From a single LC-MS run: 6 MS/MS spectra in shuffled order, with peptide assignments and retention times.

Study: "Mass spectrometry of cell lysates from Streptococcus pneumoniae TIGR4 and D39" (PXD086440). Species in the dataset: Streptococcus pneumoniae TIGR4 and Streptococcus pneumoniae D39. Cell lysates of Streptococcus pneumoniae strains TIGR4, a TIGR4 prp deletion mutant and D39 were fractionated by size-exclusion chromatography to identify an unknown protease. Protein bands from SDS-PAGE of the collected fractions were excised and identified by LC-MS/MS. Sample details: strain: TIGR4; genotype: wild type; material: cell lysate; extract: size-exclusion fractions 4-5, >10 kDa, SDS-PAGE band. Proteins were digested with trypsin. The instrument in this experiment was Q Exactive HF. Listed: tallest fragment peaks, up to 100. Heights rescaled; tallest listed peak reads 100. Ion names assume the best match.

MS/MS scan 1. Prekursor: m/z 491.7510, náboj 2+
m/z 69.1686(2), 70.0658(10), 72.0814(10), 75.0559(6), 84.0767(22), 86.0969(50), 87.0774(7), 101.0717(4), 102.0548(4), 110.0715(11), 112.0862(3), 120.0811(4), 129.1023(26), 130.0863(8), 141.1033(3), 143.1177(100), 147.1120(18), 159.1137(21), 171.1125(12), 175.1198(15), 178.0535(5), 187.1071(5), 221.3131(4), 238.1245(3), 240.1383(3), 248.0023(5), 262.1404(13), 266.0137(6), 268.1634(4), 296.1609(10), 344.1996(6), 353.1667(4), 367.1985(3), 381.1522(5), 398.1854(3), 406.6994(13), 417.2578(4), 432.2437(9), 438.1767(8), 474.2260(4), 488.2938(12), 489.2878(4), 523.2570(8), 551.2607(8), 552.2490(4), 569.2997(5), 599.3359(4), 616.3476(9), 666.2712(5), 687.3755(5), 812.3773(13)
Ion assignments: y1 +K at 147.1120, y2 +D at 262.1404, y4 +GI at 432.2437, y5 +H at 569.2997, y8 +GGE at 812.3773, y8++ at 406.6994, b2 +GI at 171.1125, b6 at 551.2607, y1-H2O at 129.1023, y1-NH3 at 130.0863, y8-NH3++ at 398.1854, a2 at 143.1177, a6 at 523.2570, GGEH internal at 381.1522, Imm-L/I at 86.0969, Imm-E at 102.0548, Imm-H at 110.0715
Proposed peptides:
1. GIGGEHGIDK (firm, 99%)
Elution time: 14.6 minutes

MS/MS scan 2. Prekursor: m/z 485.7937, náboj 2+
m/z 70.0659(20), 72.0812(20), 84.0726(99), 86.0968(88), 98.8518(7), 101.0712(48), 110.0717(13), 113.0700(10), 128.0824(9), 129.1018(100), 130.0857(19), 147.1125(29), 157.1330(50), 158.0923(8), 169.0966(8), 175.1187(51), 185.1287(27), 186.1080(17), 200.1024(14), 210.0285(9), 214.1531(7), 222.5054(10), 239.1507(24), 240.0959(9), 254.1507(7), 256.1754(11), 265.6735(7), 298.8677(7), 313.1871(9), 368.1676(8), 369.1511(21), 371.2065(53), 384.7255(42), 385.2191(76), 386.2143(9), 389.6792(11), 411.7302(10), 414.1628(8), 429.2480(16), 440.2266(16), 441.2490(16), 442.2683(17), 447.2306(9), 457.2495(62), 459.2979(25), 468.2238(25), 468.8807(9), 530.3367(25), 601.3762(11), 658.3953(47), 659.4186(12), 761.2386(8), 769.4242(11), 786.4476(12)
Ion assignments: y1 +R at 175.1187, y4 +GVK at 459.2979, y5 +A at 530.3367, y5++ at 265.6735, y6 +A at 601.3762, y7 +G at 658.3953, y8 +Q at 786.4476, y9++ +A at 429.2480, b2 +LA at 185.1287, b3 +Q at 313.1871, b5 +GA at 441.2490, y1-NH3 at 158.0923, y8-NH3 at 769.4242, y8-NH3++ at 385.2191, a2 at 157.1330, GAA internal at 200.1024, Imm-V at 72.0812, Imm-L/I at 86.0968, Imm-Q at 101.0712
Proposed peptides:
1. LAQGAAGVKR (firm, 99%)
Elution time: 13.2 minutes

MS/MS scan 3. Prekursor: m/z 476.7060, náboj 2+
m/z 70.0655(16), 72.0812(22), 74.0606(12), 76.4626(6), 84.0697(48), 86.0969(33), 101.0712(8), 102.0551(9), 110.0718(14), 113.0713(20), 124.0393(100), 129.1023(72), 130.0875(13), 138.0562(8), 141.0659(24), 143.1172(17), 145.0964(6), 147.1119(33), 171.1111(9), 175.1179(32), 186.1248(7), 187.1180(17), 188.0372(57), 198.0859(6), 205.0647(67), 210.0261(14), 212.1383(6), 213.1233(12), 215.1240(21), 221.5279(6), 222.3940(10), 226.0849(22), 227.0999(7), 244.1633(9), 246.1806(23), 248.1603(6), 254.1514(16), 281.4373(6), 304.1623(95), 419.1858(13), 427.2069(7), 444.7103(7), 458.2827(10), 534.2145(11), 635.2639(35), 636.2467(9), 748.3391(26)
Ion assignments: y1 +R at 175.1179, y2 +E at 304.1623, y3 +D at 419.1858, y5 +TD at 635.2639, y6 +I at 748.3391, b2 +GM[Oxidation] at 205.0647, b5 +ITD at 534.2145, b2-CH4SO at 141.0659, Imm-T at 74.0606, Imm-L/I at 86.0969, Imm-E at 102.0551
Proposed peptides:
1. GM[Oxidation]ITDDER (firm, 99%)
Elution time: 13.2 minutes

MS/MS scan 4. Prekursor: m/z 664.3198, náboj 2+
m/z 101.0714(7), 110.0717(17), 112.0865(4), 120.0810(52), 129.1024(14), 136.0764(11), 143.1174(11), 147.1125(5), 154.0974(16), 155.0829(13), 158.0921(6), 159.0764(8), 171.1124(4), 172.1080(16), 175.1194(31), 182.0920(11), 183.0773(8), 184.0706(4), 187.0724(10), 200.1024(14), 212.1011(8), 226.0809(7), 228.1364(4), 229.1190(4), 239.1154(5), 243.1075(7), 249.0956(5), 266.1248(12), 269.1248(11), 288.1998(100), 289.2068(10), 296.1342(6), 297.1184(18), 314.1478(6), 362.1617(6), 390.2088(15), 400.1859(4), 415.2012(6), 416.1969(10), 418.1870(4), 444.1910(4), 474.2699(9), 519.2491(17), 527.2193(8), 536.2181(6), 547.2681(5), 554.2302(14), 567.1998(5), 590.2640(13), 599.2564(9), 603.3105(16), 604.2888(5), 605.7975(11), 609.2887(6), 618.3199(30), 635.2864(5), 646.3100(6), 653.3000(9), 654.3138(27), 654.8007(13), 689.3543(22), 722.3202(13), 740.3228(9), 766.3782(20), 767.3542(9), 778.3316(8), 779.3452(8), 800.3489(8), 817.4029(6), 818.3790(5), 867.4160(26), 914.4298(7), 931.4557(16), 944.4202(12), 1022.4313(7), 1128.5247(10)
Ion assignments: y1 +R at 175.1194, y2 +I at 288.1998, y4 +AD at 474.2699, y5 +E at 603.3105, y6 +Y at 766.3782, y7 +T at 867.4160, y10 +GGF at 1128.5247, b2 +QA at 200.1024, b4 +GG at 314.1478, y1-NH3 at 158.0921, b2-H2O at 182.0920, b2-NH3 at 183.0773, b3-H2O at 239.1154, b4-H2O at 296.1342, b4-NH3 at 297.1184, b5-NH3 at 444.1910, b10-H2O at 1022.4313, a1 at 101.0714, a2 at 172.1080, AD-CO internal at 159.0764, AD internal at 187.0724, DI internal at 229.1190, Imm-R-NH3 at 112.0865, Imm-F at 120.0810, Imm-Y at 136.0764
Proposed peptides:
1. QAGGFTYEADIR (firm, 99%)
Probable second peptide in the scan: HQSSNVSFGINQAVETNR/3 at m/z 663.32, with b2 at 266.1248, y3 at 390.2088, y4 at 519.2491, b5 at 554.2302, y5 at 618.3199, b6 at 653.3000, y6 at 689.3543, y8 at 931.4557, b9 at 944.4202
Elution time: 55.4 minutes

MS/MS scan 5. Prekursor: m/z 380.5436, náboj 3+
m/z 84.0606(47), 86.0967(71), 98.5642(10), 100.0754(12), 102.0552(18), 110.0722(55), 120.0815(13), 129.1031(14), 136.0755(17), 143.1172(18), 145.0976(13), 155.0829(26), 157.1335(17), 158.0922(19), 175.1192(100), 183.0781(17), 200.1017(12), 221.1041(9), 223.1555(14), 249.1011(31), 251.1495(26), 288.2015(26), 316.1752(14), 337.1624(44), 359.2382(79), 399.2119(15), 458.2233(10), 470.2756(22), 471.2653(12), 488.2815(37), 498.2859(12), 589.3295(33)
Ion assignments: y1 +R at 175.1192, y2 +L at 288.2015, y3 +A at 359.2382, y4 +E at 488.2815, y5 +T at 589.3295, b2 +AQ at 200.1017, b3 +H at 337.1624, y1-NH3 at 158.0922, y4-H2O at 470.2756, b2-NH3 at 183.0781, HL-CO internal at 223.1555, HL internal at 251.1495, Imm-L/I at 86.0967, Imm-E at 102.0552, Imm-H at 110.0722
Proposed peptides:
1. AQHLTTEALR (firm, 99%)
Elution time: 41.2 minutes

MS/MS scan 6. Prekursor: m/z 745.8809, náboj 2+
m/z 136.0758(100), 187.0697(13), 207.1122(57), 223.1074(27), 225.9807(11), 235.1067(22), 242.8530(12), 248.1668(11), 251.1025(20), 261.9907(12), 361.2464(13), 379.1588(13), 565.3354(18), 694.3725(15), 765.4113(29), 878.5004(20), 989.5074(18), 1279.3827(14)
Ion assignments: y3 +LTK at 361.2464, y5 +GF at 565.3354, y6 +E at 694.3725, y7 +A at 765.4113, y8 +I at 878.5004, b2 +AY at 235.1067, a2 at 207.1122, EG internal at 187.0697, YS-CO internal at 223.1074, YS internal at 251.1025, SYQ internal at 379.1588, Imm-Y at 136.0758
Proposed peptides:
1. AYSYQIAEGFLTK (firm, 99%)
Elution time: 74.3 minutes